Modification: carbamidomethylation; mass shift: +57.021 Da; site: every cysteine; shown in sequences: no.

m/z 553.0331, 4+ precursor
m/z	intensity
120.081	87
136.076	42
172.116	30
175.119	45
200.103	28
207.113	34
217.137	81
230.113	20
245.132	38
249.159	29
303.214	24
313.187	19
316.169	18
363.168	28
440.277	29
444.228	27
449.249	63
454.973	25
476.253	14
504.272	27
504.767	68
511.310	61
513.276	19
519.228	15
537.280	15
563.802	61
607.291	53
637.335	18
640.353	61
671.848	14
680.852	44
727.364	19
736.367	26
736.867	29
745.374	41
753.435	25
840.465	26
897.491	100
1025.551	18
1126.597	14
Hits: {"MLAQYIESFTQGSIEAHKR": 0.99}
Mods: none
Molecular formula: C97H153N27O30S
Calculated mass: 2208.0997 Da
Error: +1.6 ppm
Share of listed intensity explained: 88%
Backbone bonds with an ion: 17 of 18
Protein: Dipeptidyl peptidase 3 (DPP3, Q9NY33)
Protein's organism: Homo sapiens
Residues the ladder does not order: M1-L2
Fragment annotation:
mz,ion
120.081,imm(F)
136.076,imm(Y)
175.119,y1
200.103,int(AQ)
217.137,a2
230.113,int(TQ)
245.132,b2
303.214,y2
313.187,int(LAQ)
316.169,b3
363.168,int(AQY)
440.277,y3
444.228,b4
449.249,y8++
476.253,int(LAQY)
504.272,y9-H2O++
504.767,y9-NH3++
511.310,y4
513.276,y9++
563.802,y10++
607.291,b5
637.335,y11++
640.353,y5
671.848,y12-H2O++
680.852,y12++
736.367,y13-H2O++
736.867,y13-NH3++
745.374,y13++
753.435,y6
840.465,y7
897.491,y8
1025.551,y9
1126.597,y10

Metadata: Sampled organism(s): Homo sapiens. The spectra were recorded with HCD fragmentation.